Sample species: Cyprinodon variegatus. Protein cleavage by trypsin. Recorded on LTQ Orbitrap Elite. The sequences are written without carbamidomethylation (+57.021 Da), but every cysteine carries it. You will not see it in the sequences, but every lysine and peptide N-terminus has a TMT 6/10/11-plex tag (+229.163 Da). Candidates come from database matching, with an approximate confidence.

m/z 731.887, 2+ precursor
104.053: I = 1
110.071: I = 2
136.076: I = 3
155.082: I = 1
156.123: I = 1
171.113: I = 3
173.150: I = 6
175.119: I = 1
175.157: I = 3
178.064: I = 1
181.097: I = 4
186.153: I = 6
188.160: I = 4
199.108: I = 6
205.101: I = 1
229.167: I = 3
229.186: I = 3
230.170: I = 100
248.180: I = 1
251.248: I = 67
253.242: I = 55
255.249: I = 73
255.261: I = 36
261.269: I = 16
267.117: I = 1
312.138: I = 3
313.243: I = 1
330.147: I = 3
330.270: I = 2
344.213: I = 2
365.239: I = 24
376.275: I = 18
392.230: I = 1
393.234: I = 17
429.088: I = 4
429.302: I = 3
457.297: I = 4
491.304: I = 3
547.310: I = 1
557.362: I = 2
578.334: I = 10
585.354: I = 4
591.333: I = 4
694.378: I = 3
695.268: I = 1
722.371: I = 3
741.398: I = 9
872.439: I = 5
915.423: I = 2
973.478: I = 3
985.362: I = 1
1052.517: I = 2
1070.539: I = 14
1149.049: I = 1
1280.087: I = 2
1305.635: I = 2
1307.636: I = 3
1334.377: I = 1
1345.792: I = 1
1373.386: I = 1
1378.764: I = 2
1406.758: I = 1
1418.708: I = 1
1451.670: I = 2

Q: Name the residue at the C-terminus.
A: Residue: lysine (K).

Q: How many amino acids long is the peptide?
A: Residues: 8.

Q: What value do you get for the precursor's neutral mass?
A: Taking the proton mass 1.00728 off the m/z and then multiplying by 2 gives 1461.759 Da.

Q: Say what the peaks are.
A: immonium M at 104.053, immonium Y at 136.076, intact tag at 230.170, int. PTM-H2O at 312.138, int. PTM at 330.147, a1 at 365.239, y1 at 376.275, b1 at 393.234, y2 at 491.304, y3 at 578.334, b3 at 591.333, a4 at 694.378, int. PTMYSD at 695.268, b4 at 722.371, y4 at 741.398, y5 at 872.439, y6 at 973.478, y7 at 1070.539

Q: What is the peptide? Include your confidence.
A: YPTMYSDK - confident, 99%

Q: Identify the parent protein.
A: Glutathione S-transferase 3, mitochondrial (A0A3Q2DCQ5), residues 43 to 50.

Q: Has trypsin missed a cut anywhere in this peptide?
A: No, none.